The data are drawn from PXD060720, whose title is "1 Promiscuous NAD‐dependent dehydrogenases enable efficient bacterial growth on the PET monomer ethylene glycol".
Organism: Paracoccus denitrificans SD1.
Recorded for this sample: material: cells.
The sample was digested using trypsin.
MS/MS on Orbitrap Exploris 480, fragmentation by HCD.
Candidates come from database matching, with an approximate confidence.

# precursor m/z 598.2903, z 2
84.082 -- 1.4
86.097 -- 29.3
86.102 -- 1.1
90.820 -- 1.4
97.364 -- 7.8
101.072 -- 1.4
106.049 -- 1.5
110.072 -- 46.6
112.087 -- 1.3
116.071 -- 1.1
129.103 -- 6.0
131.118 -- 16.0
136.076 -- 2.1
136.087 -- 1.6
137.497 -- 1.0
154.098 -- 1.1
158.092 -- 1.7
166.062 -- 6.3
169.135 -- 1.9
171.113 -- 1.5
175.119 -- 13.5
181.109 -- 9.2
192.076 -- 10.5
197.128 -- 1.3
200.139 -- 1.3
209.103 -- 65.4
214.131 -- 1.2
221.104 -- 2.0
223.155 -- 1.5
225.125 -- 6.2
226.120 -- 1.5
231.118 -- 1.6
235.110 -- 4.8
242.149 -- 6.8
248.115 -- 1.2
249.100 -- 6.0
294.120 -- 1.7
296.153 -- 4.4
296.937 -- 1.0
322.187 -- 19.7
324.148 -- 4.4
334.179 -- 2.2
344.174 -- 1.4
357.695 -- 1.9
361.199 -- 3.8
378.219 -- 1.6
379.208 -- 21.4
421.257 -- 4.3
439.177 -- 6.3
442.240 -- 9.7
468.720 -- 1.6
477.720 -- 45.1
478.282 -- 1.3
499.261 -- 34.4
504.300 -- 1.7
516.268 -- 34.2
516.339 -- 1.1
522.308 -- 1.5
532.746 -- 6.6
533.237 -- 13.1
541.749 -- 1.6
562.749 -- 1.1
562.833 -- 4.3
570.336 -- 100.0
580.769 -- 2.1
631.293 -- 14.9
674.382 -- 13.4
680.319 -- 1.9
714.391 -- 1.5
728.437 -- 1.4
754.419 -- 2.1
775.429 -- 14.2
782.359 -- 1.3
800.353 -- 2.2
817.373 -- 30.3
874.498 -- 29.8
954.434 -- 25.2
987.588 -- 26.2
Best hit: LQHWDHGFR
Probability correct: 99%
Calculated mass: 1194.5683 Da
Error: -1.9 ppm
Intensity explained: 44%
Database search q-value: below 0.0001
Protein: Antifreeze protein, type I (Pden_2948, A1B688)
Protein's organism: Paracoccus denitrificans
Order not fixed by the main ion series: none
Annotated peaks: y1 = 175.12, y2 = 322.19, y4 = 516.27, y5 = 631.29, y7 = 954.43, y7²⁺ = 477.72, y8²⁺ = 541.75, b2 = 242.15, b3 = 379.21, b5 = 680.32, b6 = 817.37, y1-NH3 = 158.09, y8-H2O²⁺ = 532.75, y8-NH3²⁺ = 533.24, b2-NH3 = 225.13, b3-H2O = 361.20, b6-NH3 = 800.35, int HW-CO = 296.15, int HW = 324.15, imm(L/I) = 86.10, imm(Q) = 101.07, imm(H) = 110.07, imm(R-NH3) = 112.09
Probably mixed in: AHIVTPSITTR (2+), giving b2 = 209.10, b4 = 421.26, y6 = 674.38, y7 = 775.43, y8 = 874.50, y9 = 987.59